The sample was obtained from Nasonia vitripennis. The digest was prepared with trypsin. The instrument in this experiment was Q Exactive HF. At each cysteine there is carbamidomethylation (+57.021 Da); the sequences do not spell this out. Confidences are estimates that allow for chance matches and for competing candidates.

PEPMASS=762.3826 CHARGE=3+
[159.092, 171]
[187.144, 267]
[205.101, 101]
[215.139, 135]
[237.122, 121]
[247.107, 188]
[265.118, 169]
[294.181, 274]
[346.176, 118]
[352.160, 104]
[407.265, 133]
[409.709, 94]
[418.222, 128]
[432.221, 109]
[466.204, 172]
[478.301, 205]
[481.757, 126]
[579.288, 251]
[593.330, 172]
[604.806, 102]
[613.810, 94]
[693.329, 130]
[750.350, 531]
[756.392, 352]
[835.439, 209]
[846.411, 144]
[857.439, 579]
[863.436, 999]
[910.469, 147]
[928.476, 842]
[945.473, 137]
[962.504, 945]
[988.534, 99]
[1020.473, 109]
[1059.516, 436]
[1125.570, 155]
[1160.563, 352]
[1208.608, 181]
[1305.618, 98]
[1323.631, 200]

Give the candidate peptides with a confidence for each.
DVHNINGLVYTMATYDALFK
Posterior probability: 99%
Could also be: nothing close

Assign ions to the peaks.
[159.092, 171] ?
[187.144, 267] ?
[205.101, 101] ?
[215.139, 135] ?
[237.122, 121] int YT-CO
[247.107, 188] int YT-H2O
[265.118, 169] int YT
[294.181, 274] y2
[346.176, 118] ?
[352.160, 104] b3
[407.265, 133] y3
[409.709, 94] ?
[418.222, 128] ?
[432.221, 109] b8^2
[466.204, 172] b4
[478.301, 205] y4
[481.757, 126] b9^2
[579.288, 251] b5
[593.330, 172] y5
[604.806, 102] b11-H2O^2
[613.810, 94] b11^2
[693.329, 130] b6
[750.350, 531] b7
[756.392, 352] y6
[835.439, 209] a8
[846.411, 144] b8-NH3
[857.439, 579] y7
[863.436, 999] b8
[910.469, 147] y16^2
[928.476, 842] y8
[945.473, 137] b9-NH3
[962.504, 945] b9
[988.534, 99] ?
[1020.473, 109] ?
[1059.516, 436] y9
[1125.570, 155] b10
[1160.563, 352] y10
[1208.608, 181] b11-H2O
[1305.618, 98] y11-H2O
[1323.631, 200] y11

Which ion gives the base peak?
The ion observed at m/z 863.436 is b8. It represents the first 8 residues (DVHNINGL), charge 1+.